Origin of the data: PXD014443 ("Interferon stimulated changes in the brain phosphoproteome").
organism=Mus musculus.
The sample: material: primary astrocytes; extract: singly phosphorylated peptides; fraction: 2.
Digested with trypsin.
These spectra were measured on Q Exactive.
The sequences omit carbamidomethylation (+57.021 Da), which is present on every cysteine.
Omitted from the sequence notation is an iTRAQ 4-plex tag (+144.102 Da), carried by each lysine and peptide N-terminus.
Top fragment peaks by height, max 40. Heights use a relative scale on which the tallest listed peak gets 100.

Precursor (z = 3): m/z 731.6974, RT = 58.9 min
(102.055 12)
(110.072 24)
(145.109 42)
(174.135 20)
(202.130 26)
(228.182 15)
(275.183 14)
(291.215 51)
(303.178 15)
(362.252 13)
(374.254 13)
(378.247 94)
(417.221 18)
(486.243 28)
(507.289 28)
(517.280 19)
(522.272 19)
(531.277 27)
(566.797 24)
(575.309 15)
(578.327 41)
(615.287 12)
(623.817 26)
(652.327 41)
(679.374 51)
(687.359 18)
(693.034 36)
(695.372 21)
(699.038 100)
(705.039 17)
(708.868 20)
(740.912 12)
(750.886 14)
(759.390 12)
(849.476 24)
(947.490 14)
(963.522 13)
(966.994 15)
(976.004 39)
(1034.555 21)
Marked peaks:
- 102.055: imm(E)
- 145.109: intact tag
- 174.135: a1
- 202.130: b1
- 275.183: a2
- 291.215: y1
- 303.178: b2
- 378.247: y2
- 417.221: b4
- 486.243: b5-H3PO4
- 507.289: y3
- 531.277: b9-H3PO4++
- 566.797: b10-H3PO4++
- 578.327: y4
- 615.287: b6-H3PO4
- 623.817: b11-H3PO4++
- 652.327: b12-H3PO4++
- 679.374: y5
- 699.038: parent-H3PO4+++
- 708.868: b13-H3PO4++
- 740.912: y12++
- 759.390: b14-H3PO4++
- 849.476: y7
- 947.490: y17-H3PO4++
- 963.522: y8
- 1034.555: y9
What it could be:
1. GTGGS[Phospho]ESSKANGLTAESK (very strong)
Modifications: phosphorylation on S5
Explained intensity: 74%
Backbone bonds with an ion: 12 of 17
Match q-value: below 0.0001
Neutral mass: 2192.070 Da
Residues the ladder does not order: S5-E6, S7-K9, G12-L13